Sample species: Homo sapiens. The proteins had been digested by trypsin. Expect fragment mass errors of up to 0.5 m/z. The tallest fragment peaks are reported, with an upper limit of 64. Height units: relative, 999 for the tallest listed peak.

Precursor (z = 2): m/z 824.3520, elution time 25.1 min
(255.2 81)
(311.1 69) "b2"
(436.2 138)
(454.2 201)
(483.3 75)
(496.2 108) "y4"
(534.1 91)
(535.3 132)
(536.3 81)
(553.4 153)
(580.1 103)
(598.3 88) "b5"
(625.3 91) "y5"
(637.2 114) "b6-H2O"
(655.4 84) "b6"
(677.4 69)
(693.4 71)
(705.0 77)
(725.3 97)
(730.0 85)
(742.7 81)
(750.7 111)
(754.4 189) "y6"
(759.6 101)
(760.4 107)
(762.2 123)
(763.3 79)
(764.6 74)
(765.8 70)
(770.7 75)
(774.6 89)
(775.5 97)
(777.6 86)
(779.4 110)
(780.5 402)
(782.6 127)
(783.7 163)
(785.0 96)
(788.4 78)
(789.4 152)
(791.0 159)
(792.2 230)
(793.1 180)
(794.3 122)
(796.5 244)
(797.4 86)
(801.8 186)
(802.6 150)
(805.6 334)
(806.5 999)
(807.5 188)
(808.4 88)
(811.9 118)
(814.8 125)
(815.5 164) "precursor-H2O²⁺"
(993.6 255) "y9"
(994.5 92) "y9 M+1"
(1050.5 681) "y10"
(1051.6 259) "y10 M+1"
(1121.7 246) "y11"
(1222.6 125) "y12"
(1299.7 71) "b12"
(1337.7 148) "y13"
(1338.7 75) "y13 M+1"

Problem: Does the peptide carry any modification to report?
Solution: Yes. Modification list: oxidation on M2.

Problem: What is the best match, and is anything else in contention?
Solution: YM[Oxidation]DTAGPAAEEFSSR (confidence 99%)

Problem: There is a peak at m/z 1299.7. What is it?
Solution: The peak at m/z 1299.7 comes from b12, that is, the first 12 residues (YMDTAGPAAEEF), charge 1+.

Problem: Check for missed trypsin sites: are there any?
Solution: No site was missed.

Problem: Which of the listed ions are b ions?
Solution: b2, b5, b6 and b12.

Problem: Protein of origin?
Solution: Homeobox protein Hox-A13 (HOXA13, P31271), residues 210 to 224.